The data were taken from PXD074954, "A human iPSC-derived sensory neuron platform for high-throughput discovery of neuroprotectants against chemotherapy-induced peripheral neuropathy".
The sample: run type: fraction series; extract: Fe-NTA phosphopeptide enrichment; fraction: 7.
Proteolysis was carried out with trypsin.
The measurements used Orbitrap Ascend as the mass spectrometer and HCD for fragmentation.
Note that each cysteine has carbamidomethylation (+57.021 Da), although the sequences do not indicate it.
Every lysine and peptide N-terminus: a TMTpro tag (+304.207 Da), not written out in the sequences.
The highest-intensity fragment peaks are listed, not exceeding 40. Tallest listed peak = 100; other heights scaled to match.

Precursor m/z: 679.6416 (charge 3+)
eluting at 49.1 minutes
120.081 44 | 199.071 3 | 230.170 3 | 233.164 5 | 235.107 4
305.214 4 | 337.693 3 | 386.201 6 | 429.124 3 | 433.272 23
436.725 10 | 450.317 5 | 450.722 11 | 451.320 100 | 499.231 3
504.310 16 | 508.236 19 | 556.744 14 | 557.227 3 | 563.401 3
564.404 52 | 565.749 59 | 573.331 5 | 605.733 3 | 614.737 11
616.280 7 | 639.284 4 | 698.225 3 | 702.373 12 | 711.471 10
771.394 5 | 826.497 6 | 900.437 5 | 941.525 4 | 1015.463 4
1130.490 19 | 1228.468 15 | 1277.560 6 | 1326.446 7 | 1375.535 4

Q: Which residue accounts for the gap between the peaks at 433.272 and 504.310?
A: It works out to 71.038, which fits alanine (A) (residue mass 71.037).

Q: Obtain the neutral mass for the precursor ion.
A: Computed: 2035.903 Da. Method: (m/z − 1.00728) × 3.

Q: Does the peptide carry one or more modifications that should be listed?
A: Yes, report phosphorylation on S3 and phosphorylation on S5.

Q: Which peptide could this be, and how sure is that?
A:
1. QAS[Phospho]ES[Phospho]EDDFIK - 99%

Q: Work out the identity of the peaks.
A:
y1: 451.320
y2: 564.404
y3: 711.471
y4: 826.497
y5: 941.525
b1: 433.272
b2: 504.310
b8: 1326.446
b3-H3PO4: 573.331
b4-H3PO4: 702.373
b8-H3PO4: 1228.468
b9-H3PO4: 1375.535
F immonium: 120.081
intact tag: 305.214

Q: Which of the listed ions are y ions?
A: y1, y2, y3, y4 and y5.

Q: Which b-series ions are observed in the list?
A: b1, b2 and b8.

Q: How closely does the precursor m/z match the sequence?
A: With a calculated m/z of 679.6419, the error comes to -0.4 ppm.